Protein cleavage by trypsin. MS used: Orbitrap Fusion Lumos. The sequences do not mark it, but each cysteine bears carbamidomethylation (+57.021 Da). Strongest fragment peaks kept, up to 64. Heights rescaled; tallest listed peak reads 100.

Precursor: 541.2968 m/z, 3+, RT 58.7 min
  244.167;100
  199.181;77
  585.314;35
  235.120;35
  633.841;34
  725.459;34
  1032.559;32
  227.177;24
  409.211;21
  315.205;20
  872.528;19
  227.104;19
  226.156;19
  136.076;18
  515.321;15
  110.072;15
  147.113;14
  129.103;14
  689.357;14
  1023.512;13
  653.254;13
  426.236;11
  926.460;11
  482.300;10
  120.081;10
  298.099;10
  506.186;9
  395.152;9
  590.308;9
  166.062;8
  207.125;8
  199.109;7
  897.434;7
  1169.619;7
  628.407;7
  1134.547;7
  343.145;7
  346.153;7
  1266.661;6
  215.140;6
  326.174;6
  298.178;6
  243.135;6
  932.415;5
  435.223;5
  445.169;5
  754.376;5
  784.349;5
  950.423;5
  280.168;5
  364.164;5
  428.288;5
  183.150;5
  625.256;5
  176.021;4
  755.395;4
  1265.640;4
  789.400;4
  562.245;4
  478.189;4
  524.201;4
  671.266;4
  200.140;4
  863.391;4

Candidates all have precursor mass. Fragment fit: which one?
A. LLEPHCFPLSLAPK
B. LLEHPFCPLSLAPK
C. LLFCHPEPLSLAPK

Option: A; peptide: LLEPHCFPLSLAPK.

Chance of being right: 99%
Fragment ions:
y1 147.113
y2 244.167
y3 315.205
y4 428.288
y5 515.321
y6 628.407
y7 725.459
y8 872.528
y9 1032.559
y10 1169.619
y10++ 585.314
y11 1266.661
y11++ 633.841
b2 227.177
b7 897.434
y1-H2O 129.103
y2-H2O 226.156
y3-NH3 298.178
y12-H2O++ 689.357
a2 199.181
int(EP-CO) 199.109
int(PH-CO) 207.125
int(LE-CO) 215.140
int(EP) 227.104
int(PH) 235.120
int(LE) 243.135
int(HC) 298.099
int(EPH-H2O) 346.153
int(EPH) 364.164
int(PHC) 395.152
int(HCF) 445.169
int(PLSLA) 482.300
immonium H 110.072
immonium F 120.081